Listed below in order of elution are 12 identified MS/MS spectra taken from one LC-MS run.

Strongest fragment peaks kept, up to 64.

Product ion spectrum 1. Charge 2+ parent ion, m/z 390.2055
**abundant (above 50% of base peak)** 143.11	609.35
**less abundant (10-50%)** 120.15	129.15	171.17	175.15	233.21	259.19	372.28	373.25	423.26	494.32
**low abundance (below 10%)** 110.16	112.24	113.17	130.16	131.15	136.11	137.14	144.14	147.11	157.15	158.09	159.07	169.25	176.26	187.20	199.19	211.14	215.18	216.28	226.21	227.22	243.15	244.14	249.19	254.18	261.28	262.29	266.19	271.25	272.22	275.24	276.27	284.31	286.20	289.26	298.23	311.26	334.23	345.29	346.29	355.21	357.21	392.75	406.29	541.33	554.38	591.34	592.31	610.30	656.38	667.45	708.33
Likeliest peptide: AVDAFTR - 0.99
PTMs: none; Molecular formula: C34H54N10O11; Theoretical neutral mass: 778.3974 Da; Error: -1.2 ppm; Share of listed intensity explained: 61%
Annotated peaks: imm(F) = 120.15; a2 = 143.11; y1-H2O = 157.15; y1-NH3 = 158.09; b2 = 171.17; y1 = 175.15; y2-NH3 = 259.19; y2 = 276.27; b3 = 286.20; b4 = 357.21; y3-NH3 = 406.29; y3 = 423.26; y4 = 494.32; y5-H2O = 591.34; y5-NH3 = 592.31; y5 = 609.35; y5 M+1 = 610.30; y6 = 708.33

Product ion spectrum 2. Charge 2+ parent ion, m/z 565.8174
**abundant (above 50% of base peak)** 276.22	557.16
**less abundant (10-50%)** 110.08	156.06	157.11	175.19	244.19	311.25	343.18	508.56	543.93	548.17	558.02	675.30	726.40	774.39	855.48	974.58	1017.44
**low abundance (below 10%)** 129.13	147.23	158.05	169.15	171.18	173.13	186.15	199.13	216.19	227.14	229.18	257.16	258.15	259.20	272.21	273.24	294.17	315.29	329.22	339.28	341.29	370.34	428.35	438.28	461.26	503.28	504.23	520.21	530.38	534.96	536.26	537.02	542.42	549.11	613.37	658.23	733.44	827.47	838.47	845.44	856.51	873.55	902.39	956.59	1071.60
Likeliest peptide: RTAVNAIETR - 0.99
PTMs: none; Molecular formula: C46H83N17O16; Theoretical neutral mass: 1129.6204 Da; Error: -0.1 ppm; Share of listed intensity explained: 43%
Annotated peaks: a1 = 129.13; y1 = 175.19; y2-NH3 = 259.20; y2 = 276.22; b3-H2O = 311.25; b3 = 329.22; y6-H2O++ = 343.18; b4 = 428.35; b5 = 542.42; precursor-H2O++ = 557.16; b6 = 613.37; b7 = 726.40; a8 = 827.47; b8-NH3 = 838.47; b8 = 855.48; y8 = 873.55; y9 = 974.58

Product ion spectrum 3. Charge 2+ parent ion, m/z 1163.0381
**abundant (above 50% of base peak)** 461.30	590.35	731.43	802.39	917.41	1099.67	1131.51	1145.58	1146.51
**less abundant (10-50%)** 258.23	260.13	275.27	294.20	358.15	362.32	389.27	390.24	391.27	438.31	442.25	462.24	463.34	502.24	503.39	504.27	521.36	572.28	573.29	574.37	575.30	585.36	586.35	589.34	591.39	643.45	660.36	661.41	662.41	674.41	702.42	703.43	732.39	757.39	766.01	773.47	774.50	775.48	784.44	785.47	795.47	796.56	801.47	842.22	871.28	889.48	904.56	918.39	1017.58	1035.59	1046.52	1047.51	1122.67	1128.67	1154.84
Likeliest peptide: RHGHNEADEPSATQPLM[Oxidation]YQK - 0.99
PTMs: oxidation on M17; Molecular formula: C97H149N31O34S; Theoretical neutral mass: 2324.0604 Da; Error: +0.5 ppm; Share of listed intensity explained: 32%
Annotated peaks: y2-NH3 = 258.23; y2 = 275.27; b2 = 294.20; y3 = 438.31; y4 or b5-NH3 = 585.36; a6 = 703.43; b6 = 731.43; b6 M+1 = 732.39; b14++ = 766.01; b7-H2O = 784.44; b7-NH3 = 785.47; y6 = 795.47; y6 M+1 = 796.56; b7 = 802.39; a8 = 889.48; b8 = 917.41; b8 M+1 = 918.39; b9 = 1046.52; b9 M+1 = 1047.51

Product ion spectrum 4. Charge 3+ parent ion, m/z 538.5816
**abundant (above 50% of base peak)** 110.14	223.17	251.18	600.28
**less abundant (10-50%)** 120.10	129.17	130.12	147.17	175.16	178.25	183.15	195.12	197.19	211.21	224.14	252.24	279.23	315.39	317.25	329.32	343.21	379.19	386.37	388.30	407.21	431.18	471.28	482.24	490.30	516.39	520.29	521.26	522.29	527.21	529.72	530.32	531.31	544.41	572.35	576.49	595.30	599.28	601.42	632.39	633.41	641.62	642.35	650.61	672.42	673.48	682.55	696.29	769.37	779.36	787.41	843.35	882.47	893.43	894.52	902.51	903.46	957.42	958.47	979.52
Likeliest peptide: HLPDGHNFTLM[Oxidation]C[Carbamidomethyl]R - 0.99
PTMs: oxidation on M11 and carbamidomethylation on C12; Molecular formula: C68H104N22O20S2; Theoretical neutral mass: 1612.7239 Da; Error: -0.6 ppm; Share of listed intensity explained: 34%
Annotated peaks: imm(H) = 110.14; imm(F) = 120.10; y1 = 175.16; a2 = 223.17; b2 = 251.18; b6++ = 329.32; b7++ = 386.37; y3 = 482.24; b5 = 520.29; y9++ = 576.49; y4 = 595.30; y11++ = 682.55; y5 = 696.29; y6 = 843.35; y7 = 957.42

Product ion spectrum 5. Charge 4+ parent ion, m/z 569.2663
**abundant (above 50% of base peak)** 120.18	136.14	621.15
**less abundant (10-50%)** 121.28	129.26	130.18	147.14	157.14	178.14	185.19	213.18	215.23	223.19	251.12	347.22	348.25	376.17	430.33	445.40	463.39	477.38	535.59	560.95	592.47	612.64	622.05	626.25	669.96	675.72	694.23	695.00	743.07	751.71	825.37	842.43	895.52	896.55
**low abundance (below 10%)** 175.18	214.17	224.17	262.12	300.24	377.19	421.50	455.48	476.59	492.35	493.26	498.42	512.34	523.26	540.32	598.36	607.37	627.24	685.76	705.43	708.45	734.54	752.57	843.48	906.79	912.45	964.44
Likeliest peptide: YSPDYFNFGNVQHDKDTVK - 0.99
PTMs: none; Molecular formula: C103H144N26O33; Theoretical neutral mass: 2273.0389 Da; Error: -1.2 ppm; Share of listed intensity explained: 46%
Annotated peaks: imm(F) = 120.18; imm(Y) = 136.14; y1 = 147.14; a2 = 223.19; b2 = 251.12; y3 = 347.22; b4 or y12+++ = 463.39; y9++ = 535.59; y10++ = 592.47; y11++ = 621.15; b5 = 626.25; b5 M+1 = 627.24; y12++ = 694.23; y6 = 705.43; y13++ = 751.71; y14++ or y7-NH3 = 825.37; y7 = 842.43

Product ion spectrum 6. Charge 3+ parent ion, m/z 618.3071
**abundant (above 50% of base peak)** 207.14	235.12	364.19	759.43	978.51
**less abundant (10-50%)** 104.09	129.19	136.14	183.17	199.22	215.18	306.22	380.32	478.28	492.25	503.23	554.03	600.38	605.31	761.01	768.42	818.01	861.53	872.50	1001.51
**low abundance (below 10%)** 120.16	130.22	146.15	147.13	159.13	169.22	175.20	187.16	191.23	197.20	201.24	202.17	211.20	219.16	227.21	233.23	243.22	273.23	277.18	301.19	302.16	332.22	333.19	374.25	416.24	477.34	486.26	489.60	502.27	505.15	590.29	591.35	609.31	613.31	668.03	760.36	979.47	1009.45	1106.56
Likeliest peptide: MSNWDIKPIYLGEMR - 0.99
PTMs: none; Molecular formula: C83H129N21O23S2; Theoretical neutral mass: 1851.9012 Da; Error: -0.9 ppm; Share of listed intensity explained: 27%
Annotated peaks: imm(M) = 104.09; imm(Y) = 136.14; imm(W) = 159.13; y1 = 175.20; b2 = 219.16; y2 = 306.22; b3 = 333.19; y4 = 492.25; y9++ = 554.03; y5 = 605.31; y11++ = 668.03; y12++ = 761.01; y6 = 768.42; y13++ = 818.01; y14++ = 861.53; y8 = 978.51; y8 M+1 = 979.47; y9 = 1106.56

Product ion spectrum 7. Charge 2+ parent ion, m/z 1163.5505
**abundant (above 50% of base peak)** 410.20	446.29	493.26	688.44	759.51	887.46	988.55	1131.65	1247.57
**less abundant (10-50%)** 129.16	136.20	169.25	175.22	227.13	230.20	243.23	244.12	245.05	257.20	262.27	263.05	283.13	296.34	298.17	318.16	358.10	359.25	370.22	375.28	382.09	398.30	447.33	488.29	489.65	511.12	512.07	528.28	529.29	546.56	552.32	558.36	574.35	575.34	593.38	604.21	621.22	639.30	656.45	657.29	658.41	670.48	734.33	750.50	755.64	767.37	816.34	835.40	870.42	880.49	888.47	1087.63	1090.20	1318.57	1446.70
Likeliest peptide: M[Oxidation]DFTQQLQAC[Carbamidomethyl]VTQANQALSR - 0.99
PTMs: oxidation on M1 and carbamidomethylation on C10; Molecular formula: C95H156N30O34S2; Theoretical neutral mass: 2325.0842 Da; Error: +1.0 ppm; Share of listed intensity explained: 62%
Annotated peaks: y1 = 175.22; y2-H2O = 244.12; y2 = 262.27; b2 = 263.05; y3 = 375.28; a3 = 382.09; b3 = 410.20; y4 = 446.29; b4-H2O = 493.26; b4 = 511.12; b4 M+1 = 512.07; y5 = 574.35; y5 M+1 = 575.34; b5-H2O = 621.22; b5 = 639.30; y6-H2O = 670.48; y6 = 688.44; y7 = 759.51; b6 = 767.37; y8-NH3 = 870.42; b7 = 880.49; y8 = 887.46; y8 M+1 = 888.47; y9 = 988.55; y10 = 1087.63; y19++ = 1090.20; y11 = 1247.57; y12 = 1318.57; y13 = 1446.70

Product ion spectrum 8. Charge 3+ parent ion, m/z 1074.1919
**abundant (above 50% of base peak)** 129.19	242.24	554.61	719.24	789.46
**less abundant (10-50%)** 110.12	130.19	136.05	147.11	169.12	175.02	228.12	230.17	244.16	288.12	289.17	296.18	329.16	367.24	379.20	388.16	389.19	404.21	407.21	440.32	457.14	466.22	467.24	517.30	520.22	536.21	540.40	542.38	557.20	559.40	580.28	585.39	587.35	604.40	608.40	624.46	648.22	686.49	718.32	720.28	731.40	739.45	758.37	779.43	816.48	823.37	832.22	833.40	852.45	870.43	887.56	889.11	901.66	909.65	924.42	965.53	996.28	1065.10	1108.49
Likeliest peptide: AAAGSHIMLGAQNVDLNLSGAFTGETSAEM[Oxidation]LK - 0.90
PTMs: oxidation on M30; Molecular formula: C136H222N38O48S2; Theoretical neutral mass: 3219.5540 Da; Error: -0.0 ppm; Share of listed intensity explained: 31%
Annotated peaks: imm(H) = 110.12; y1-H2O = 129.19; y1 = 147.11; y2-H2O = 242.24; y3 = 407.21; a6 = 467.24; y4 = 536.21; a7 = 580.28; b7 = 608.40; b15++ = 719.24; b8 = 739.45; y15++ = 779.43; b17-H2O++ = 823.37; b17++ = 832.22; b9 = 852.45; b18++ = 889.11; y8 = 924.42; b12 = 1108.49

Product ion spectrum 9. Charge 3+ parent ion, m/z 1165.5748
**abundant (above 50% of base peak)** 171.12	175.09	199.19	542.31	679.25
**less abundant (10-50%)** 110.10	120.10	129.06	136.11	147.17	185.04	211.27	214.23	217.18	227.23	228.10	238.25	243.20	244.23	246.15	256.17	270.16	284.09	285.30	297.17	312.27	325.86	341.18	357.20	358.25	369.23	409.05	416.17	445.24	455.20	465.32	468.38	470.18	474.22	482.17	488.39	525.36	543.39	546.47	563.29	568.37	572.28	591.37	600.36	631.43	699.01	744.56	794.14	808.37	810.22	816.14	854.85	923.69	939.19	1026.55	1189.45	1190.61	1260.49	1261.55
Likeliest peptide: VVEGTQFEC[Carbamidomethyl]LKDTFVGPTLIAYSMEHPGAAAR - 0.90
PTMs: carbamidomethylation on C9; Molecular formula: C155H240N40O48S2; Theoretical neutral mass: 3493.7010 Da; Error: +0.4 ppm; Share of listed intensity explained: 41%
Annotated peaks: imm(H) = 110.10; imm(F) = 120.10; imm(Y) = 136.11; a2 = 171.12; y1 = 175.09; b2 = 199.19; y2 = 246.15; a4 = 357.20; y5 = 445.24; y9++ = 470.18; y6 = 542.31; y6 M+1 = 543.39; y7 = 679.25; y8 = 808.37; y9 = 939.19; y10 = 1026.55; y11 = 1189.45; y11 M+1 = 1190.61; y12 = 1260.49

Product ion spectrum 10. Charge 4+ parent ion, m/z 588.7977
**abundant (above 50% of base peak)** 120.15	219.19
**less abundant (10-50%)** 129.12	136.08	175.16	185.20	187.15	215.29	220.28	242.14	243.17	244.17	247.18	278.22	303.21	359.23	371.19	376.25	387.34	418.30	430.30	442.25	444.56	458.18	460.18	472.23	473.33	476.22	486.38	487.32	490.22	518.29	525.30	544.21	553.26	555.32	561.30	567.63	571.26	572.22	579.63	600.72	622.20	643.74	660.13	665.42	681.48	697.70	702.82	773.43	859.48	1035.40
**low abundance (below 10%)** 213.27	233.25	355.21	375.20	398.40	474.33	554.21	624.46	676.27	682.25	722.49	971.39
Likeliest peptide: FVLEDKLIM[Oxidation]LVFDAM[Oxidation]HDGAR - 0.99
PTMs: oxidation on M9 and oxidation on M15; Molecular formula: C105H166N26O31S2; Theoretical neutral mass: 2351.1654 Da; Error: -1.6 ppm; Share of listed intensity explained: 36%
Annotated peaks: imm(F) = 120.15; y1 = 175.16; a2 = 219.19; b2 = 247.18; y3 = 303.21; y7++ = 387.34; y4 = 418.30; y9++ = 518.29; y5 = 555.32; y11++ = 624.46; y18+++ = 702.82; y7 = 773.43; y9 = 1035.40

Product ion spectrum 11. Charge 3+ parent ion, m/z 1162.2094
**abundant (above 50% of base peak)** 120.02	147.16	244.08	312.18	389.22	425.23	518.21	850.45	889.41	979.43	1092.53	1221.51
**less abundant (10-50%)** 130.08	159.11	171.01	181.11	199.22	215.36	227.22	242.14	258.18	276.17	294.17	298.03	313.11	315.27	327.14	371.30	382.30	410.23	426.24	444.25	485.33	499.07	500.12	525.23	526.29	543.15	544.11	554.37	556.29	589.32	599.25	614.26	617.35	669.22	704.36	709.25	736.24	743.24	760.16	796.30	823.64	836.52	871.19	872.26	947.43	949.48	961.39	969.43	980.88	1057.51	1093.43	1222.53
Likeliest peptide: ENSDDAQEWQTGTFVMPTLIELENFAELEK - 0.90
PTMs: none; Molecular formula: C153H230N36O55S; Theoretical neutral mass: 3483.6028 Da; Error: +1.0 ppm; Share of listed intensity explained: 42%
Annotated peaks: imm(F) = 120.02; y1 = 147.16; imm(W) = 159.11; b2 = 244.08; y2 = 276.17; y3 = 389.22; y4 = 518.21; b5-H2O = 543.15; y5 = 589.32; y6 = 736.24; b7-NH3 = 743.24; b7 = 760.16; y14++ = 823.64; y7 = 850.45; y15++ or b8 = 889.41; y8 = 979.43; y9 = 1092.53; y9 M+1 = 1093.43; y10 = 1221.51; y10 M+1 = 1222.53

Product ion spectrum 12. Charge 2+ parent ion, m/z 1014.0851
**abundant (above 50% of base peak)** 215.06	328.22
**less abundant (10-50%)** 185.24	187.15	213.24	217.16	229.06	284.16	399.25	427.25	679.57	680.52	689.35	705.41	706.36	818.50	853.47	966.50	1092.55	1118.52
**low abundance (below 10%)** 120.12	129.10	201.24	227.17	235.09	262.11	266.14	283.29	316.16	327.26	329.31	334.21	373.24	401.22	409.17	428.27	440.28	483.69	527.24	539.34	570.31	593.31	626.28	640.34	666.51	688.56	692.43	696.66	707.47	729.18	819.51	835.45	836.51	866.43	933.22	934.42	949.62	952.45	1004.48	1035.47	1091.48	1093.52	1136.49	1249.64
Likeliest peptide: TLLVPSVGVVSNILSTIVES - 0.90
PTMs: none; Molecular formula: C91H159N21O30; Theoretical neutral mass: 2026.1562 Da; Error: -0.3 ppm; Share of listed intensity explained: 41%
Annotated peaks: a2 = 187.15; b2 = 215.06; y2-H2O = 217.16; y2 = 235.09; y3-H2O = 316.16; b3 = 328.22; y3 = 334.21; a4 = 399.25; b4-H2O = 409.17; b4 = 427.25; b4 M+1 = 428.27; b6-H2O = 593.31; b7-H2O = 692.43; b9 = 866.43

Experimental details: Organism(s): Salmonella phage SPN3US. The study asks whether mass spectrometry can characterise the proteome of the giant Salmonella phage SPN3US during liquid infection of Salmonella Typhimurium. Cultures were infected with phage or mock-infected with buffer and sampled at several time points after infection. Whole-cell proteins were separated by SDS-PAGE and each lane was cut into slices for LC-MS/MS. Digested with trypsin. Source instrument: Orbitrap Fusion Lumos. Low-resolution MS/MS; allow 0.5 m/z on fragment masses.